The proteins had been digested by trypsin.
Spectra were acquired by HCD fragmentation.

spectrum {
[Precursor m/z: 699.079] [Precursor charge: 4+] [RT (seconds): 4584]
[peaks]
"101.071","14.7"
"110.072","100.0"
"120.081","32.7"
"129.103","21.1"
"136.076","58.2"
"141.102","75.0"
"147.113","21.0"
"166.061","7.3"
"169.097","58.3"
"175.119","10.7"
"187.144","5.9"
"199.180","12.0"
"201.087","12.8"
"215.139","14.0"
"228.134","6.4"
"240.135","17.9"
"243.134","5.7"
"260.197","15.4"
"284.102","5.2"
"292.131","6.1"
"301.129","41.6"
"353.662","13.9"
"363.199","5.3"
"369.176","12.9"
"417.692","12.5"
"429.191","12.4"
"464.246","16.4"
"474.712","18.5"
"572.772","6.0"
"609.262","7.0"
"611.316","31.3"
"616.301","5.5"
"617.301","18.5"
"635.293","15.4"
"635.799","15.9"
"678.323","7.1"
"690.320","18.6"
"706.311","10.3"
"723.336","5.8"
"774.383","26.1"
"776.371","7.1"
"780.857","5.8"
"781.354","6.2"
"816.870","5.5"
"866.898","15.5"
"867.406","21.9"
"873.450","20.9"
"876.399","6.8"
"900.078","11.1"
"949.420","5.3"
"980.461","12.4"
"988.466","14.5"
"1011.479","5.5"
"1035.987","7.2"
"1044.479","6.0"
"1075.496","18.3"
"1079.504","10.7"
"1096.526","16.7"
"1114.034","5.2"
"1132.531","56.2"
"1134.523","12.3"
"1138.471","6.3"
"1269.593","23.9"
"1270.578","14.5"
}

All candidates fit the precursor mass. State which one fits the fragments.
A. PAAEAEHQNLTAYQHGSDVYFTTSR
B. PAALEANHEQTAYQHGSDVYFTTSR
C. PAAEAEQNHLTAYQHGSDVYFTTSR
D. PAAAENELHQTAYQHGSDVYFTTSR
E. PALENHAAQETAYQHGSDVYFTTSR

A: PAAEAEHQNLTAYQHGSDVYFTTSR. Matching b and y ions: 23 for A, 16 for B, 18 for C, 16 for D and 15 for E.

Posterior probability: 99%
Ions assigned: 110.072: immonium H, 141.102: a2, 169.097: b2, 136.076: immonium Y, 1132.531: y10, 120.081: immonium F, 611.316: y5, 774.383: y6, 1269.593: y11, 867.406: y15++ M+1, 873.450: y7, 690.320: b13-NH3++, 617.301: b12++, 474.712: b9++, 1075.496: y9, 240.135: b3, 464.246: y4, 635.799: y11++ M+1, 866.898: y15++, 635.293: y11++, 101.071: immonium Q, 988.466: y8, 215.139: int. LT, 353.662: b7++, 369.176: b4, 201.087: int. AE, 417.692: b8++, 429.191: int. YQH, 980.461: y17++, 175.119: y1, 706.311: b7, 1035.987: y18-NH3++, 678.323: a7, 228.134: int. NL, 781.354: y13++ M+1, 292.131: int. YQ, 1044.479: y18++, 572.772: b11-H2O++, 187.144: int. LT-CO, 780.857: y13++, 363.199: y3